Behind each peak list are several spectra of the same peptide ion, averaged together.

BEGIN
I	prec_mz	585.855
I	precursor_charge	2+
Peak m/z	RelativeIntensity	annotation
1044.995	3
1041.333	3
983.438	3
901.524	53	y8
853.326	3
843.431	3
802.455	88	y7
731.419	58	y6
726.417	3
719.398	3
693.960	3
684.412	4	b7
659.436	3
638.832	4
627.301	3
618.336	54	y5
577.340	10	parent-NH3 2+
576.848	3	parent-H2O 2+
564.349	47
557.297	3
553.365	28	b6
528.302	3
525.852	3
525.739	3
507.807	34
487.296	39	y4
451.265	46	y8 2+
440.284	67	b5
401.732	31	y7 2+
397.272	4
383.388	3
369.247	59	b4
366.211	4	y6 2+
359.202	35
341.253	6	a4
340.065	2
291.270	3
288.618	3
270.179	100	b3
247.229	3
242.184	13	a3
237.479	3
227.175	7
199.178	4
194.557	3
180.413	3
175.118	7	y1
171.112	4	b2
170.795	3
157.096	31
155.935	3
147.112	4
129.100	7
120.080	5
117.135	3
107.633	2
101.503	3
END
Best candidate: GLVVALMAQLR
Est. probability: 0.99
PTMs: none
Formula: C52H95N15O13S
Explained intensity: 72%
Cleavages seen: 7 of 10

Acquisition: Sample organism: Mus musculus. Precursor fragmentation: HCD.